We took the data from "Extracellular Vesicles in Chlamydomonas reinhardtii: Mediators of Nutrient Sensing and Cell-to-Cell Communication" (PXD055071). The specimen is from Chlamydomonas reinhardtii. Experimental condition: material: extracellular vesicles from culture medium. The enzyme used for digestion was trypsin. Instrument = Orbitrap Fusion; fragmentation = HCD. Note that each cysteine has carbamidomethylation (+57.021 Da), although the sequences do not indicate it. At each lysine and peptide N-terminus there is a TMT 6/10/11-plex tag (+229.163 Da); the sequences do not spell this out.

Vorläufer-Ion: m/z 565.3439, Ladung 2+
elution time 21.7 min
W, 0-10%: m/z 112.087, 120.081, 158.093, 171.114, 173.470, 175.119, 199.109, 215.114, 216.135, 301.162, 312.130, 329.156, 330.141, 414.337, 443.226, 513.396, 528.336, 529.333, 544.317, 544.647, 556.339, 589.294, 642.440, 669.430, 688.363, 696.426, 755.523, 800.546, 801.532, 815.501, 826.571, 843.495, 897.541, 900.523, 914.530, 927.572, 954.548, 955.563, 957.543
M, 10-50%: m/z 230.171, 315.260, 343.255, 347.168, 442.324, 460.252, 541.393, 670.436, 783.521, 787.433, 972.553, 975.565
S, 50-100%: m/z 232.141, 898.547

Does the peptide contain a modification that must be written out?
Modified: yes (deamidation on N6).

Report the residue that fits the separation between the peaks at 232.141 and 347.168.
The peaks are 115.027 apart, matching asparagine (N) with deamidation with residue mass 115.027.

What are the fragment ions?
175.12 (y1+) | 232.14 (y2+) | 347.17 (y3+) | 460.25 (y4+) | 589.29 (y5+) | 688.36 (y6+) | 787.43 (y7+) | 343.26 (b1+) | 442.32 (b2+) | 541.39 (b3+) | 670.44 (b4+) | 783.52 (b5+) | 898.55 (b6+) | 955.56 (b7+) | 158.09 (y1-NH3+) | 215.11 (y2-NH3+) | 329.16 (y3-H2O+) | 330.14 (y3-NH3+) | 443.23 (y4-NH3+) | 315.26 (a1+) | 513.40 (a3+) | 642.44 (a4+) | 755.52 (a5+) | 927.57 (a7+) | 556.34 (parent-H2O++) | 112.09 (imm(R-NH3)) | 230.17 (cleaved tag)

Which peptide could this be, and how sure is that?
* IVVELN(deam)GR | high

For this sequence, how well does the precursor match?
Error +2.4 ppm vs. calculated m/z 565.3426.